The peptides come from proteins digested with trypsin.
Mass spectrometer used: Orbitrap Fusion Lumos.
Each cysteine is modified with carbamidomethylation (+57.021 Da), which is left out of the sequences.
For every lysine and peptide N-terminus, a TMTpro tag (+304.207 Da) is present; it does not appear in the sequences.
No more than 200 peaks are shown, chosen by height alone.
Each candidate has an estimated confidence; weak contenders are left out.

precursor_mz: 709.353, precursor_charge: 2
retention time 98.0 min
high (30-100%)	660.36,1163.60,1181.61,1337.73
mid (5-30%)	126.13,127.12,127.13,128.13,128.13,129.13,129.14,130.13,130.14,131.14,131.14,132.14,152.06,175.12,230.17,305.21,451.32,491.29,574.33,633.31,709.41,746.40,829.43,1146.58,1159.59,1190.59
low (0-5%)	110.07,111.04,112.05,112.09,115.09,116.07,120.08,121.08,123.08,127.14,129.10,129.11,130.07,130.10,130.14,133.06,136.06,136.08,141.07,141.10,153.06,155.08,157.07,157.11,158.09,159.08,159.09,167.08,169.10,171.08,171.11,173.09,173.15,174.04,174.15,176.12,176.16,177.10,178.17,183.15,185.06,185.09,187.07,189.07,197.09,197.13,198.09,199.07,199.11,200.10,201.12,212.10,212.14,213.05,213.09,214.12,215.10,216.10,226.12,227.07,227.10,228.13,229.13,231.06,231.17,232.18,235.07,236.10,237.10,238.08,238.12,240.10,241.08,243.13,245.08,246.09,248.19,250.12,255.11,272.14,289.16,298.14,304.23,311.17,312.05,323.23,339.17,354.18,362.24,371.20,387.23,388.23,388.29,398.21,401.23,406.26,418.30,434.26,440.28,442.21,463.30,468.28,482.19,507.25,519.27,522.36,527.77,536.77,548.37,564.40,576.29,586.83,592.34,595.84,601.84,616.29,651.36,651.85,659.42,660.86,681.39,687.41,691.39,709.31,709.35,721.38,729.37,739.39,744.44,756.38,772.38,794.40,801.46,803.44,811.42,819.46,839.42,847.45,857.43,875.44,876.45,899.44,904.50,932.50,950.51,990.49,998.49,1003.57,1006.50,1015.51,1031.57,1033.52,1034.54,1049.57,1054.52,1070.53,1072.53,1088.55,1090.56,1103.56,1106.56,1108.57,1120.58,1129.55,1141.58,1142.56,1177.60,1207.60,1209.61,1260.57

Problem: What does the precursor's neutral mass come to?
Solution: Take the m/z, subtract 1.00728, multiply what remains by 2, and you get 1416.691 Da.

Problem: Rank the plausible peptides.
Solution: WT[Phospho]LGGMVNR (confidence 99%)

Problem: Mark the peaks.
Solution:
112.09	R-NH3 immonium
126.13	tag reporter
127.12	tag reporter
127.13	tag reporter
127.14	tag reporter
128.13	tag reporter
128.13	tag reporter
129.11	R immonium
129.13	tag reporter
129.14	tag reporter
130.13	tag reporter
130.14	tag reporter
130.14	tag reporter
131.14	tag reporter
131.14	tag reporter
132.14	tag reporter
157.11	y1-H2O
158.09	y1-NH3
159.09	W immonium
175.12	y1
176.12	y1 iso1
228.13	internal LGG
246.09	internal GGM
272.14	y2-NH3
289.16	y2
305.21	intact tag
371.20	y3-NH3
388.23	y3
463.30	a1
491.29	b1
519.27	y4
574.33	b2-H3PO4
576.29	y5
616.29	y6-NH3
633.31	y6
660.36	prec-H3PO4 2+
687.41	b3-H3PO4
709.35	prec 2+
729.37	y7-NH3
744.44	b4-H3PO4
746.40	y7
801.46	b5-H3PO4
829.43	y8-H3PO4
899.44	b5
932.50	b6-H3PO4
1031.57	b7-H3PO4
1129.55	b7

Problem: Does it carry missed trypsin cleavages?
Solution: The peptide contains none.